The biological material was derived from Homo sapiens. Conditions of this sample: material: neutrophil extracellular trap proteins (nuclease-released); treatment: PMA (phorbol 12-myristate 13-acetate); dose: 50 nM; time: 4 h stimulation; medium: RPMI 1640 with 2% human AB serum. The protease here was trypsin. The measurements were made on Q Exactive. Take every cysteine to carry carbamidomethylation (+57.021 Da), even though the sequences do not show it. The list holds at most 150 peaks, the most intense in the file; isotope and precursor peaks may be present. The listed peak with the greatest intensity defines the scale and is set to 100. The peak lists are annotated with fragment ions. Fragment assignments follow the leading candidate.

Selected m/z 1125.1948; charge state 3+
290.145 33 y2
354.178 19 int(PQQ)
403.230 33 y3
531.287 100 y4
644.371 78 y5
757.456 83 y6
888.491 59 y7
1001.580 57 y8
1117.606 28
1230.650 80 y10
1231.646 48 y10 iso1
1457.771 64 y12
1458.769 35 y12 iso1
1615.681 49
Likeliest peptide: QTFSISSM[+15.9949]SENGYDPQQNLNDLMLLQLDR
Confidence: fairly high
Modifications: oxidation on M8; Molecular formula: C142H225N39O52S2; Theoretical neutral mass: 3372.5602 Da; Error: +0.7 ppm; Bond coverage: 9 of 28; Protein: Azurocidin (AZU1, P20160); Position in protein: 95-123; Precursor neutral mass: 3372.563 Da; Residues the ladder does not order: Q1-Q17, N18-L19, N20-D21, D28-R29